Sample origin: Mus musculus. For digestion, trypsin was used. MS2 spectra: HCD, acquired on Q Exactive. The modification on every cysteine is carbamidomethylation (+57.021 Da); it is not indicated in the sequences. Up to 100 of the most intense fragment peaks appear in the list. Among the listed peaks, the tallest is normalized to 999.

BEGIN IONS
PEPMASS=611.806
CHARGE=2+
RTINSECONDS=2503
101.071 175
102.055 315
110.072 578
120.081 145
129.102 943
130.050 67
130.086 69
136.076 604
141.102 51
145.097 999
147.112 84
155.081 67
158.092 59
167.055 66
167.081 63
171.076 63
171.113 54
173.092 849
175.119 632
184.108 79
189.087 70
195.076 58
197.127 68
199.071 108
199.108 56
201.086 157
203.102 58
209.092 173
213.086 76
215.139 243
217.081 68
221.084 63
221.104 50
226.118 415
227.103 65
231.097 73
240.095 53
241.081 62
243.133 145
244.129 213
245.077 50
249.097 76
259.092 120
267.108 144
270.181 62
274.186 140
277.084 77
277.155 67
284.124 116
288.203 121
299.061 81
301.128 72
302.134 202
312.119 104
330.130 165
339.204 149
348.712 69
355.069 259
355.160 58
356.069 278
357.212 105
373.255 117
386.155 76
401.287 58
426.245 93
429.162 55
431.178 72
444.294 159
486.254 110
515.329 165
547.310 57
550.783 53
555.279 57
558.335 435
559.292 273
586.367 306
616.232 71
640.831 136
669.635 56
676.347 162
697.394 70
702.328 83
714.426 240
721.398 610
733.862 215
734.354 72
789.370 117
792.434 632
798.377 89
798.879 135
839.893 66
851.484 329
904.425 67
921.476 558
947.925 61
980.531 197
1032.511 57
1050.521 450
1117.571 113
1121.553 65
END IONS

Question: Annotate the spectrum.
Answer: 175.119 is y(1); 274.186 is y(2); 373.255 is y(3); 444.294 is y(4); 558.335 is y(5); 721.398 is y(6); 792.434 is y(7); 921.476 is y(8); 1050.521 is y(9); 1121.553 is y(10); 173.092 is b(2); 302.134 is b(3); 431.178 is b(4); 158.092 is y(1)-NH3; 1032.511 is y(9)-H2O; 155.081 is b(2)-H2O; 284.124 is b(3)-H2O; 145.097 is a(2); 270.181 is internal AVV; 312.119 is internal AEE-H2O; 330.130 is internal AEE; 102.055 is imm E; 136.076 is imm Y

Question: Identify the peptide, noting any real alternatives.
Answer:
- TAEEAYNAVVR, 99%

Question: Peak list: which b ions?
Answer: b2, b3 and b4.

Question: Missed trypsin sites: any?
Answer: None present.

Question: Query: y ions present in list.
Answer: y1, y2, y3, y4, y5, y6, y7, y8, y9 and y10.